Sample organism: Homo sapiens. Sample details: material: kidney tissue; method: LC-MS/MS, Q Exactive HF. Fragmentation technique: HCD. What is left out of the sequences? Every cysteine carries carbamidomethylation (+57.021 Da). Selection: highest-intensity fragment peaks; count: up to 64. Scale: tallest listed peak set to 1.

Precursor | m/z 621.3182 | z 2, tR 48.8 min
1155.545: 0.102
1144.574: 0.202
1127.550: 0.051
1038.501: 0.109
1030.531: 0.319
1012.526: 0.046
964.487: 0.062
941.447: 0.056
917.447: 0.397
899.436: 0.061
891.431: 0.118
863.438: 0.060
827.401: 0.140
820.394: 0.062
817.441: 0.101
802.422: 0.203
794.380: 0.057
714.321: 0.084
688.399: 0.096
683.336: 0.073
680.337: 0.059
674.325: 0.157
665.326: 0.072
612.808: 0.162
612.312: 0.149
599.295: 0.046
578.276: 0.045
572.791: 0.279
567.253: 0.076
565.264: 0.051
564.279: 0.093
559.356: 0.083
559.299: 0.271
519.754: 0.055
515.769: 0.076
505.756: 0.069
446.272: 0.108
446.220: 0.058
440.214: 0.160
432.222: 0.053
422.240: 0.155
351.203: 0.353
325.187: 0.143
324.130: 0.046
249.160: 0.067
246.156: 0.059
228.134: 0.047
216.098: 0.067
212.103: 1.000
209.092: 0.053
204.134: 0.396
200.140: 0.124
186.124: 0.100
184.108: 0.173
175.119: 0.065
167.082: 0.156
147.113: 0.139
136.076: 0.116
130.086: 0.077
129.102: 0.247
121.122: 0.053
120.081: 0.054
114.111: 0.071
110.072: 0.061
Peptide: PNIDKDHAFGK - high
Molecular formula: C55H84N16O17
Calculated monoisotopic mass: 1240.6200 Da
Precursor error: +1.5 ppm
Neutral mass: 1240.622 Da
Fragment assignments:
110.07: imm H
120.08: imm F
129.10: y1-18
130.09: y1-17
147.11: y1
184.11: a2
186.12: y2-18
200.14: NI-28 internal
204.13: y2
212.10: b2
228.13: NI internal
324.13: DHA internal
325.19: b3
351.20: y3
422.24: y4
440.21: b4
446.22: b8(2+)
515.77: y9(2+)
519.75: b9(2+)
559.30: y5
564.28: y10-17(2+)
572.79: y10(2+)
612.31: parent-18(2+)
612.81: parent-17(2+)
665.33: b6-18
674.33: y6
683.34: b6
802.42: y7
820.39: b7
863.44: a8
891.43: b8
899.44: y8-18
917.45: y8
1012.53: y9-18
1030.53: y9
1038.50: b9
1127.55: y10-17
1144.57: y10